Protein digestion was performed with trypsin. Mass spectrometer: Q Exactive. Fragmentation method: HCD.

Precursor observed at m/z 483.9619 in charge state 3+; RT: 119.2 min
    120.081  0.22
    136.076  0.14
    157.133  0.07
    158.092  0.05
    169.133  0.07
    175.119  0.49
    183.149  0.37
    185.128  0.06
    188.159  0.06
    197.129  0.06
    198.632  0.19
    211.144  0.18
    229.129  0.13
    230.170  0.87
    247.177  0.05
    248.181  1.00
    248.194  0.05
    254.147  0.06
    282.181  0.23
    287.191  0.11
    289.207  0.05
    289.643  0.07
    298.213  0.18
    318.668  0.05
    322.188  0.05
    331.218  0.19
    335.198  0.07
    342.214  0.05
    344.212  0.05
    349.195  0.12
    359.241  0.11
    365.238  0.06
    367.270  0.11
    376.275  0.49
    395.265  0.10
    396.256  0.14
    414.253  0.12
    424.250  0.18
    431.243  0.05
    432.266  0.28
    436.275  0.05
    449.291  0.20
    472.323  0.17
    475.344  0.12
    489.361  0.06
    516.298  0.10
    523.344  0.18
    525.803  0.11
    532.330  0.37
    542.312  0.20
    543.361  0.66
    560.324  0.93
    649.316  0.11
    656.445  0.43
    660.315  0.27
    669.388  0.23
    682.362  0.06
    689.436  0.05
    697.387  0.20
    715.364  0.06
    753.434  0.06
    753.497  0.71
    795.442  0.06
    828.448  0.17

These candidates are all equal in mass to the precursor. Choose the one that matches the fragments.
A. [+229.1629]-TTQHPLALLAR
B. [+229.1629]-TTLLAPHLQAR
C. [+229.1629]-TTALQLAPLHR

It is A, [+229.1629]-TTQHPLALLAR. Matching the b and y ions to the spectrum gives 11 for A, 3 for B and 3 for C.

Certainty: near certain
Matched peaks:
  560.324 b3
  230.170 intact tag
  753.497 y7
  543.361 y5
  175.119 y1
  656.445 y6
  183.149 PL-CO internal
  532.330 a3
  432.266 b2
  669.388 a4
  282.181 PLA internal
  542.312 b3-H2O
  697.387 b4
  331.218 b1
  211.144 PL internal
  298.213 LAL internal
  472.323 y4
  229.129 y2-NH3
  349.195 b4++
  414.253 b2-H2O
  359.241 y3
  395.265 PLAL internal
  157.133 LA-CO internal
  185.128 LA internal
  158.092 y1-NH3
  342.214 y3-NH3